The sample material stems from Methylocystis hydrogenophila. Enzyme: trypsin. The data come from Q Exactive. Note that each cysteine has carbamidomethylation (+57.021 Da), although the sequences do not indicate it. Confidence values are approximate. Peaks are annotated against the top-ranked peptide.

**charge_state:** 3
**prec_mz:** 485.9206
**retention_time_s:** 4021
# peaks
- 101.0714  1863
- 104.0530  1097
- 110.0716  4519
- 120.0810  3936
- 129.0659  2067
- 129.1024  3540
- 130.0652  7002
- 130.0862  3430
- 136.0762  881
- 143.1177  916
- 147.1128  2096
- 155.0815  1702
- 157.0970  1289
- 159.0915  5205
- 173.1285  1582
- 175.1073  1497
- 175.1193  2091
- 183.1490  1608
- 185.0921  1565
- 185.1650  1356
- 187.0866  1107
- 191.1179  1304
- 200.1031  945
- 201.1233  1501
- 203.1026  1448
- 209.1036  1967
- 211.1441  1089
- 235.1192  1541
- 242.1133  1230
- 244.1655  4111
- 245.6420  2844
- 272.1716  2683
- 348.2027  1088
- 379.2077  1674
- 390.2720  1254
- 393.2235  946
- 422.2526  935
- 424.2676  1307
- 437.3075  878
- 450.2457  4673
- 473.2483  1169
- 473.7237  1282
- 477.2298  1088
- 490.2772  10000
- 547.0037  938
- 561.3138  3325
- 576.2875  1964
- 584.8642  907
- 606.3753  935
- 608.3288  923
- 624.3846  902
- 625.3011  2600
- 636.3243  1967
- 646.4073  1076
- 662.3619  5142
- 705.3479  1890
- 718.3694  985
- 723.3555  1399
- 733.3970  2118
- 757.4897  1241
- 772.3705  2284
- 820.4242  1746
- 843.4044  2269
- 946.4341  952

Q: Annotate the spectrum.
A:
m/z 490.2772: y4
m/z 159.0915: Imm-W
m/z 662.3619: y6
m/z 450.2457: b5
m/z 110.0716: Imm-H
m/z 120.0810: Imm-F
m/z 561.3138: y5
m/z 245.6420: y4(2+)
m/z 733.3970: y7
m/z 175.1193: y1
m/z 129.0659: AG internal
m/z 209.1036: b2
m/z 636.3243: b6
m/z 705.3479: b7-18
m/z 101.0714: AG-28 internal
m/z 820.4242: y8
m/z 379.2077: b4
m/z 723.3555: b7
m/z 473.2483: y4-17
m/z 393.2235: y3
m/z 422.2526: a5
m/z 608.3288: a6

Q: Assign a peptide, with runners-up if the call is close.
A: HAGLAWSATAPFAR [99%]

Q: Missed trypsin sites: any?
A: There are none.

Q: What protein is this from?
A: Phosphoribosylformylglycinamidine cyclo-ligase (purM, A0ABX6ERD2, Methylocystis rosea), residues 254 to 267.